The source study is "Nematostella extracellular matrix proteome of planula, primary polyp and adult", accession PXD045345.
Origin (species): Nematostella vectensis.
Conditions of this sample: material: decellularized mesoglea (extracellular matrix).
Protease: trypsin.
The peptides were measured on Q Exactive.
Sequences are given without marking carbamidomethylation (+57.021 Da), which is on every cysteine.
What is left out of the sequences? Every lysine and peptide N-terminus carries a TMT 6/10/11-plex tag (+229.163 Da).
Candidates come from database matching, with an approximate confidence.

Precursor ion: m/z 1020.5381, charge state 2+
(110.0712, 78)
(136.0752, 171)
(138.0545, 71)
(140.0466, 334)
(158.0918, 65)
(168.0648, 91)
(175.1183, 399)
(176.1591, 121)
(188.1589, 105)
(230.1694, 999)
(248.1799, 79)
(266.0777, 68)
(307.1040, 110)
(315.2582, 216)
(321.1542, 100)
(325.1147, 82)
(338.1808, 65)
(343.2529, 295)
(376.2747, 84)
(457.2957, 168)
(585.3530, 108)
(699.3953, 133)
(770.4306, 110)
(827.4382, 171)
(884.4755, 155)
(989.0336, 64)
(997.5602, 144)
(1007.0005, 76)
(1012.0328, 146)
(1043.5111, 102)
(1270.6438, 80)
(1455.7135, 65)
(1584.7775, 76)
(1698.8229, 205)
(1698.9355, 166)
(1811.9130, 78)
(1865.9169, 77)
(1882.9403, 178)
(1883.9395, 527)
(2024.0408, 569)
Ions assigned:
230.1694  whole tag
175.1183  y1
343.2529  b1
315.2582  a1
827.4382  y7
136.0752  immonium Y
457.2957  b2
884.4755  b6
997.5602  b7
699.3953  b4
770.4306  b5
585.3530  b3
1043.5111  y9
321.1542  y2-NH3
1270.6438  b10
338.1808  y2
1455.7135  y13
158.0918  y1-NH3
Candidates:
1) LNQNANISEGLGYVYR (confidence 99%)
PTMs: only the fixed ones
Elemental formula: C87[13C]4H143N24[15N]O28
Error: -1.1 ppm
Bonds covered: 11 of 15
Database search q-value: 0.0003
Protein's organism: Nematostella vectensis
Neutral mass: 2039.062 Da
Residues the ladder does not order: S8-E9, L11-V14